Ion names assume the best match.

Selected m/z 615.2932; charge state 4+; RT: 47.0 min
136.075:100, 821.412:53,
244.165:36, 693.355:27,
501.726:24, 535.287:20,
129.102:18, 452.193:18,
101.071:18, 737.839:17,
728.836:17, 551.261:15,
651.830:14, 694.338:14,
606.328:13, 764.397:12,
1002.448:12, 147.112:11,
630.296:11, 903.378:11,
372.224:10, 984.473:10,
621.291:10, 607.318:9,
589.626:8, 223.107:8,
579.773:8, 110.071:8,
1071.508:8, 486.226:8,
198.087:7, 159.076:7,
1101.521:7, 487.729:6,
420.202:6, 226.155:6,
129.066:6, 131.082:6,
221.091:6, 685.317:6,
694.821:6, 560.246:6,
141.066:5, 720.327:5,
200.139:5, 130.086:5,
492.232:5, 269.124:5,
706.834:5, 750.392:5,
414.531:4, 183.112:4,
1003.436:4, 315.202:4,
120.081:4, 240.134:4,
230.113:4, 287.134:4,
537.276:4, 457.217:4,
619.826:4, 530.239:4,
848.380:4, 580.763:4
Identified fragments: 147.112: y1; 244.165: y2; 315.202: y3; 372.224: y4; 535.287: y5; 606.328: y6; 693.355: y7; 764.397: y8; 821.412: y9; 984.473: y10; 1071.508: y11; 903.378: b8; 452.193: b8++; 1002.448: b9; 501.726: b9++; 1101.521: b10; 551.261: b10++; 579.773: b11++; 630.296: b12++; 737.839: b14++; 492.232: b14+++; 129.102: y1-H2O; 130.086: y1-NH3; 226.155: y2-H2O; 621.291: b12-H2O++; 685.317: b13-H2O++; 728.836: b14-H2O++; 129.066: internal-GA; 131.082: internal-GT-CO; 141.066: internal-GT-H2O; 159.076: internal-GT; 221.091: internal-YG; 230.113: internal-TQ; 269.124: internal-GTQ-H2O; 287.134: internal-GTQ; 101.071: imm(Q); 136.075: imm(Y)
Hits:
* KRTDGDDDVVGTQSYGASAYGAPK | 99%
Modified residues: none | Precursor mass error: +1.2 ppm | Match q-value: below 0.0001 | From protein: Uncharacterized protein (AXG93_1998s1250, A0A176VPV7) | Protein's organism: Marchantia polymorpha | Observed mass: 2457.144 Da

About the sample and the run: Sample organism: Marchantia polymorpha. Recorded for this sample: run type: fraction series; material: thallus with rhizoids; pooled conditions: Tak-1, Tak-2, Mpfer-1, Mpmri-1; extract: strong cation exchange fractionation; fraction: SCX fraction 8. Proteolytic enzyme: trypsin. MS instrument: Q Exactive Plus | fragmentation: HCD.